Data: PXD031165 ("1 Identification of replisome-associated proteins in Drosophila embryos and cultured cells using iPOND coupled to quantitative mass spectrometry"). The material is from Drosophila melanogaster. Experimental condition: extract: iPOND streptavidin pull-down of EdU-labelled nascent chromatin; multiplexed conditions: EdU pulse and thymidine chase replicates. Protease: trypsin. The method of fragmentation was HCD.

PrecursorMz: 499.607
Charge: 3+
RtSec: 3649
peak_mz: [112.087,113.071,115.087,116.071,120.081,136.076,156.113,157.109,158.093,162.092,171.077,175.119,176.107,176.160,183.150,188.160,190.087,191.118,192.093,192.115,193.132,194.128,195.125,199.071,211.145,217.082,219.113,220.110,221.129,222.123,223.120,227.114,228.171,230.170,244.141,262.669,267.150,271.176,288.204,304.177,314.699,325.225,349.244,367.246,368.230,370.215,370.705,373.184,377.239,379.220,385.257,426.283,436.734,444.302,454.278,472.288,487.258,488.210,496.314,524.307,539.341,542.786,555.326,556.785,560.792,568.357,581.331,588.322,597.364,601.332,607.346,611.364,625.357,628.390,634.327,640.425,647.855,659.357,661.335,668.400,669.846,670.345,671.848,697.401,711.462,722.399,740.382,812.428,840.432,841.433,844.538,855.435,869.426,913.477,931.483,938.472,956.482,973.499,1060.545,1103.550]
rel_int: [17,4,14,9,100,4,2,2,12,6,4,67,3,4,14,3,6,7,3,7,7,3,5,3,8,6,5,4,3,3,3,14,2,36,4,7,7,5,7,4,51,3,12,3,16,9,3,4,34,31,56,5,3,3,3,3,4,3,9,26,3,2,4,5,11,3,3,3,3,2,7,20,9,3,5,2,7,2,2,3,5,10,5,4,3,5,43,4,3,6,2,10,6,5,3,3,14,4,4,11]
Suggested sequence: (+229.16)-FFTDESRPIR
Match confidence: very strong
Matched intensity: 75%
Bond coverage: 8 of 9
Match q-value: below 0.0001
Measured neutral mass: 1495.799 Da
Order taken from the database: S6-R7
Peak annotations: 175.119: y1 | 288.204: y2 | 385.257: y3 | 193.132: y3^2 | 628.390: y5 | 314.699: y5^2 | 379.220: y6^2 | 436.734: y7^2 | 973.499: y8 | 487.258: y8^2 | 560.792: y9^2 | 377.239: b1 | 524.307: b2 | 625.357: b3 | 740.382: b4 | 869.426: b5 | 556.785: b7^2 | 157.109: y1-H2O | 158.093: y1-NH3 | 271.176: y2-NH3 | 367.246: y3-H2O | 368.230: y3-NH3 | 262.669: y4-NH3^2 | 611.364: y5-NH3 | 370.215: y6-H2O^2 | 370.705: y6-NH3^2 | 855.435: y7-NH3 | 956.482: y8-NH3 | 1103.550: y9-NH3 | 607.346: b3-H2O | 349.244: a1 | 496.314: a2 | 597.364: a3 | 841.433: a5 | 183.150: int PI-CO | 199.071: int TD-H2O | 211.145: int PI | 217.082: int TD | 244.141: int SR | 373.184: int ESR | 454.278: int SRPI | 488.210: int DESR | 112.087: Imm-R-NH3 | 120.081: Imm-F | 230.170: intact tag